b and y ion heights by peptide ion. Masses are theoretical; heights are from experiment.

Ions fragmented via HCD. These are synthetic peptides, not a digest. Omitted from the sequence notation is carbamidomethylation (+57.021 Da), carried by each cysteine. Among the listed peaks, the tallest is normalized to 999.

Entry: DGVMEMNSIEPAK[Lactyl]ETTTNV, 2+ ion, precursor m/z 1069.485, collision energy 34
232.129 458 y2
272.124 999 b3
333.177 214 y3
403.165 183 b4
532.207 628 b5
535.272 127 y5
581.285 346 y10^2
663.248 261 b6
664.315 265 y6
864.323 767 b8
977.407 366 b9
1032.521 251 y9
1106.449 215 b10
1161.563 143 y10

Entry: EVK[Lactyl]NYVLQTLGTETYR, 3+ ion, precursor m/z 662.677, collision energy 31
175.119 129 y1
229.118 55 b2
335.164 12 y5^2
338.182 53 y2
353.674 49 b5^2
429.234 86 b3
439.230 103 y3
459.750 51 b7^2
543.277 16 b4
568.273 75 y4
574.303 71 b9^2
591.312 12 y10^2
669.320 171 y5
706.341 211 b5
726.342 999 y6
805.409 110 b6
839.426 322 y7
918.493 72 b7
940.473 332 y8
1046.552 7 b8
1068.532 159 y9
1147.599 37 b9
1181.616 41 y10
1418.753 7 b12

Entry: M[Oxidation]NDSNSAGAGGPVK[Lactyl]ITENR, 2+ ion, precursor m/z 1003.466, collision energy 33
175.119 183 y1
262.086 257 b2
289.162 313 y2
377.113 243 b3
418.204 128 y3
464.145 97 b4
519.252 630 y4
543.301 14 y9^2
578.188 46 b5
632.336 449 y5
665.220 51 b6
736.257 17 b7
793.278 24 b8
832.452 362 y6
864.315 21 b9
921.337 9 b10
931.521 31 y7
978.358 10 b11
1028.573 308 y8
1085.595 335 y9
1142.616 909 y10
1213.654 282 y11
1270.675 999 y12
1341.712 428 y13
1428.744 315 y14
1542.787 147 y15
1629.819 98 y16
1744.846 35 y17

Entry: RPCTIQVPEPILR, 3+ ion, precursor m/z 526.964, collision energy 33
175.119 89 y1
249.674 54 y4^2
254.161 33 b2
258.123 26 b4^2
288.203 28 y2
314.665 26 b5^2
362.721 124 y6^2
378.695 65 b6^2
401.287 18 y3
412.255 8 y7^2
414.192 25 b3
428.229 17 b7^2
498.340 606 y4
515.240 197 b4
627.382 69 y5
628.324 293 b5
646.345 8 b11^2
724.435 999 y6
756.382 610 b6
823.504 77 y7
855.451 174 b7
951.562 30 y8
1081.546 10 b9

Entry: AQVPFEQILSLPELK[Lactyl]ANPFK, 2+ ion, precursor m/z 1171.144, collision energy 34
147.113 42 y1
200.103 575 b2
294.181 57 y2
299.171 121 b3
391.234 171 y3
505.277 160 y4
576.314 182 y5
776.430 150 y6
889.514 87 y7
913.478 32 b8
1115.609 999 y9
1228.694 182 y10
1315.726 357 y11
1428.810 330 y12
1541.894 129 y13
1669.952 56 y14

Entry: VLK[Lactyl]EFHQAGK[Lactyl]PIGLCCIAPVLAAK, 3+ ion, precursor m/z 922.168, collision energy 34
147.113 152 y1
213.160 56 b2
218.150 190 y2
289.187 172 y3
402.271 223 y4
413.276 96 b3
501.340 24 y5
513.274 25 b8^2
542.318 38 b4
598.392 781 y6
641.843 60 b10^2
669.429 562 y7
689.387 46 b5
775.422 67 b13^2
782.513 281 y8
826.446 218 b6
954.504 315 b7
1025.542 286 b8
1038.558 38 y19^2
1082.563 364 b9
1282.679 999 b10
1379.732 29 b11
1492.816 75 b12
1549.837 47 b13
1662.921 34 b14

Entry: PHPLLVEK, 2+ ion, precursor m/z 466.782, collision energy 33
147.113 135 y1
235.119 999 b2
276.155 98 y2
349.726 40 y6^2
375.224 141 y3
418.255 55 y7^2
488.308 75 y4
558.340 38 b5
601.392 51 y5
698.445 745 y6

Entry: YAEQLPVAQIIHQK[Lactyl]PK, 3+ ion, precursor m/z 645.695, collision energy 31
147.113 197 y1
235.108 466 b2
244.166 286 y2
364.150 126 b3
444.282 205 y3
468.287 8 y7^2
492.209 47 b4
532.317 32 y8^2
567.835 97 y9^2
572.340 89 y4
617.369 13 y10^2
665.896 999 y11^2
702.346 9 b6
709.399 237 y5
722.438 306 y12^2
746.401 34 b13^2
786.467 34 y13^2
822.483 205 y6
850.988 151 y14^2
886.507 23 y15^2
935.567 59 y7
1000.510 10 b9
1063.626 43 y8
1134.663 129 y9
1330.784 87 y11

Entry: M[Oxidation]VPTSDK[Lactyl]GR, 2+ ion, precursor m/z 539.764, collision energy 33
175.119 24 y1
232.140 5 y2
247.111 102 b2
416.712 240 y7^2
432.257 83 y3
547.283 15 y4
634.315 117 y5
735.363 102 y6
832.416 999 y7
931.484 14 y8

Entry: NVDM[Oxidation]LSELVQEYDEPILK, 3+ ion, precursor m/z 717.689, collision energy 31
147.113 719 y1
187.144 105 y3^2
214.119 414 b2
260.197 834 y2
300.192 33 y5^2
329.146 708 b3
357.705 23 y6^2
373.281 265 y3
439.237 502 y7^2
470.334 999 y4
599.376 270 y5
714.403 130 y6
781.901 30 y13^2

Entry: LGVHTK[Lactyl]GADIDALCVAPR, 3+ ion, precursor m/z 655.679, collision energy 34
171.113 77 b2
175.119 374 y1
270.181 28 b3
272.172 404 y2
343.209 572 y3
407.240 93 b4
418.735 23 b8^2
442.277 711 y4
476.248 441 b9^2
508.288 110 b5
532.790 75 b10^2
590.304 323 b11^2
625.822 82 b12^2
708.404 238 b6
765.425 129 b7
836.462 207 b8
951.489 999 b9
1064.573 142 b10
1179.600 246 b11
1250.638 372 b12
1363.722 66 b13

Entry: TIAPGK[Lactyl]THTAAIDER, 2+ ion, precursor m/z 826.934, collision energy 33
175.119 166 y1
215.139 330 b2
286.176 79 b3
304.162 805 y2
419.188 70 y3
456.730 25 y8^2
507.254 28 y9^2
532.273 20 y4
603.310 91 y5
607.312 58 y10^2
635.823 106 y11^2
640.366 19 b6
674.347 135 y6
675.357 216 b13^2
684.349 999 y12^2
719.868 363 y13^2
775.394 230 y7
776.410 54 y14^2
912.453 296 y8
1013.501 346 y9
1213.617 37 y10
1270.639 140 y11
1349.706 78 b13
1367.691 438 y12
1438.729 106 y13